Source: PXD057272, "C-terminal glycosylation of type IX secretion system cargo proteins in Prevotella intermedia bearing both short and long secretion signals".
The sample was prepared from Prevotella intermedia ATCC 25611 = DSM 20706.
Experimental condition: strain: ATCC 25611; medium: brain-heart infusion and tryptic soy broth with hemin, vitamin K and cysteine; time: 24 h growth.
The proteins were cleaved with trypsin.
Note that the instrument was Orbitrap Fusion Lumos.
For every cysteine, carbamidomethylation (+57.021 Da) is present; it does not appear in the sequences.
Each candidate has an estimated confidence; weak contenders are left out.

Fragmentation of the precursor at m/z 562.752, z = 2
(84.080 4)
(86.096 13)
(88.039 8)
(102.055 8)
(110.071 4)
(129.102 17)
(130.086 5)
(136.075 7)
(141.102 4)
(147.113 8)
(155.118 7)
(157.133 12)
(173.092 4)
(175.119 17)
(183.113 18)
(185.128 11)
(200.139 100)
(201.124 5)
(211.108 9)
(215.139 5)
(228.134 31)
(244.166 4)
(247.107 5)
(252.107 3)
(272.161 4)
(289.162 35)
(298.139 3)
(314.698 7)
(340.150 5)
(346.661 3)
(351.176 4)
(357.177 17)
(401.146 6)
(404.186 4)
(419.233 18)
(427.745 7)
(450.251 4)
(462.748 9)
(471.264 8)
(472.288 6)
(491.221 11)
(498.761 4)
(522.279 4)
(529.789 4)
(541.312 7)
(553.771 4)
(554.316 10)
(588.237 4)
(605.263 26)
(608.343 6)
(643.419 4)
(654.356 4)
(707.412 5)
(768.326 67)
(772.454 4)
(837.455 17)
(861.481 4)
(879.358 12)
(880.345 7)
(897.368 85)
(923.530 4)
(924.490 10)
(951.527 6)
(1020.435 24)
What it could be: {"NLEYNSDNR": 0.99}
Modifications: none
Theoretical neutral mass: 1123.4894 Da
Bonds covered: 7 of 8
Fragment matches:
y1	175.119
y2	289.162
y3	404.186
y4	491.221
y5	605.263
y6	768.326
y7	897.368
b2	228.134
b3	357.177
y5-NH3	588.237
y7-H2O	879.358
y7-NH3	880.345
b2-NH3	211.108
b3-NH3	340.150
a2	200.139
imm L/I	86.096
imm D	88.039
imm E	102.055
imm Y	136.075